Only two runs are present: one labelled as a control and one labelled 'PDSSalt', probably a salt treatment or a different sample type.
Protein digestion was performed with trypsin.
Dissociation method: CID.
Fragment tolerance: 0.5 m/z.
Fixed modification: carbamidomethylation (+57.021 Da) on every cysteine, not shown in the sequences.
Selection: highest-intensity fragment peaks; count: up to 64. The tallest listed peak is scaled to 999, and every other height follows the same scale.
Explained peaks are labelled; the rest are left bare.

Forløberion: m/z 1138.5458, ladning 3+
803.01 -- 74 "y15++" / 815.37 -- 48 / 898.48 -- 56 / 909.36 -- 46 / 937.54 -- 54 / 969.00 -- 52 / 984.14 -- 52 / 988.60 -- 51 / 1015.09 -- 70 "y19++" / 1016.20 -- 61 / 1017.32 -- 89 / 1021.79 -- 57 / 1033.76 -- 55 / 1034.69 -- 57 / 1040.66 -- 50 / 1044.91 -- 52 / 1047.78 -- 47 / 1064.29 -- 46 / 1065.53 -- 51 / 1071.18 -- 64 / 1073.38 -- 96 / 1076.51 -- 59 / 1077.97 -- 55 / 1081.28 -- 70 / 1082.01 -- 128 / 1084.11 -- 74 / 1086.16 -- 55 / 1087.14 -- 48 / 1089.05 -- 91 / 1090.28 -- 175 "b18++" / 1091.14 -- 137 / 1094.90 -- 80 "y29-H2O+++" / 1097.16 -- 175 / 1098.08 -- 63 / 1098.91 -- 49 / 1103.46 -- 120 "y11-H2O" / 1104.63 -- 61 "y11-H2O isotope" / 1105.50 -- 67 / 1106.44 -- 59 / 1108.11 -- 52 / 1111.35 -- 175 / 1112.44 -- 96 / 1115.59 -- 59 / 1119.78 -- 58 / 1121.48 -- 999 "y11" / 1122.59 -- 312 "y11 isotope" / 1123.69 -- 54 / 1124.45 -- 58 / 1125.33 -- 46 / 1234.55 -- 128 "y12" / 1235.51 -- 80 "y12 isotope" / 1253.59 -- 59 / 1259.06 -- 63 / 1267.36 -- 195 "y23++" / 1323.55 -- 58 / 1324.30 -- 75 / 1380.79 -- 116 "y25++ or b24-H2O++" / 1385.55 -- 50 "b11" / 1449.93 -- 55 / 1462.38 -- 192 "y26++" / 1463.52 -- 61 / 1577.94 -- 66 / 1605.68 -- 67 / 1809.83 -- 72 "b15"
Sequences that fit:
* LFTEYNIDYIIHGDDPCLLPDGTDAYALAK	0.90
Elemental formula: C155H229N35O50S
Calculated mass: 3412.6173 Da
Precursor error: -0.5 ppm
Cleavages seen: 6 of 29
Stretches of unproven order: L1-E4, Y5-I7, D8-I11, H12-D15, P16-L18, P20-K30